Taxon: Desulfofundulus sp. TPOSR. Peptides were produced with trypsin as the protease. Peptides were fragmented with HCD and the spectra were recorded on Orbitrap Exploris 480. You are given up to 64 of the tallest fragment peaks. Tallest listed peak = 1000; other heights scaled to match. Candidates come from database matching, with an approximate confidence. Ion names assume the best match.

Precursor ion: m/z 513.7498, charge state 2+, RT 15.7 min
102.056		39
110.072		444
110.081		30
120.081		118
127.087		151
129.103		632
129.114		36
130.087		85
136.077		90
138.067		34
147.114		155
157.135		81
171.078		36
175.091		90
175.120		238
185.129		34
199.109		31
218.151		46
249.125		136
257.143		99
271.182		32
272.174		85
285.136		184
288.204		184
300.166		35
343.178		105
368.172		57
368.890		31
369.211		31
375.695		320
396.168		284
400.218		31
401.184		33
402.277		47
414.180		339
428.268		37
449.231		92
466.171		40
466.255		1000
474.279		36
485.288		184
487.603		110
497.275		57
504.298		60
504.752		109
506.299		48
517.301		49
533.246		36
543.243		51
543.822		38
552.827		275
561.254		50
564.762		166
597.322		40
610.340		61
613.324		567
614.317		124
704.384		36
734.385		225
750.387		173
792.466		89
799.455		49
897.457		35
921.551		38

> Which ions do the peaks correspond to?
102.056 a1 | 110.072 H immonium | 120.081 F immonium | 129.114 R immonium | 175.120 y1 | 249.125 a2 | 257.143 int. FH-CO | 285.136 int. FH | 375.695 y6++ | 396.168 b3-H2O | 414.180 b3 | 449.231 y7++ | 466.255 y4 | 504.752 parent-H2O++ | 543.243 b4-H2O | 561.254 b4 | 613.324 y5 | 750.387 y6 | 897.457 y7

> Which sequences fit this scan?
1) EFHFPGHR, probability 95%

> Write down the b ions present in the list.
b3 and b4.

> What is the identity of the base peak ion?
Ion: y4. m/z: 466.255. Corresponds to the last 4 residues (PGHR), charge 1+.

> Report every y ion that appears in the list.
y1, y4, y5, y6 and y7.